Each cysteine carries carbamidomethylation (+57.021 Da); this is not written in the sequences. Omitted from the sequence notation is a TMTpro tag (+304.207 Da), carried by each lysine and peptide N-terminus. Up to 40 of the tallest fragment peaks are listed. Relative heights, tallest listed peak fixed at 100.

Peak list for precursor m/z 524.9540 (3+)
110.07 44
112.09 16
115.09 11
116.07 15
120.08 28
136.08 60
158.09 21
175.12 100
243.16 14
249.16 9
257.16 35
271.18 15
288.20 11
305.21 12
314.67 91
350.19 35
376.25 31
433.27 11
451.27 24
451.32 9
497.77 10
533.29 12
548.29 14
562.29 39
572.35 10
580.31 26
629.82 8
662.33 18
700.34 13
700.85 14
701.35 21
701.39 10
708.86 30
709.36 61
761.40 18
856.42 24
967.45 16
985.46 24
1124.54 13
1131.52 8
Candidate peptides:
* AHDALVEVCVR, 99%
Matched intensity: 44%; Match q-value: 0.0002; From protein: Plexin-A1 (PLXNA1, Q9UIW2); Species: Homo sapiens; Observed mass: 1571.840 Da; Residues the ladder does not order: V8-V10
Fragment matches: 175.12 y(1), 533.29 y(4), 662.33 y(5), 761.40 y(6), 376.25 b(1), 257.16 b(2)²⁺, 314.67 b(3)²⁺, 350.19 b(4)²⁺, 158.09 y(1)-NH3, 110.07 immonium H, 112.09 immonium R-NH3, 305.21 cleaved tag

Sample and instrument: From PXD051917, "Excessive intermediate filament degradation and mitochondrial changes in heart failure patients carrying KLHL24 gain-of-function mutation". The biological material was derived from Homo sapiens. Peptides were produced with trypsin as the protease. Mass spectrometer Orbitrap Exploris 480, fragmentation HCD.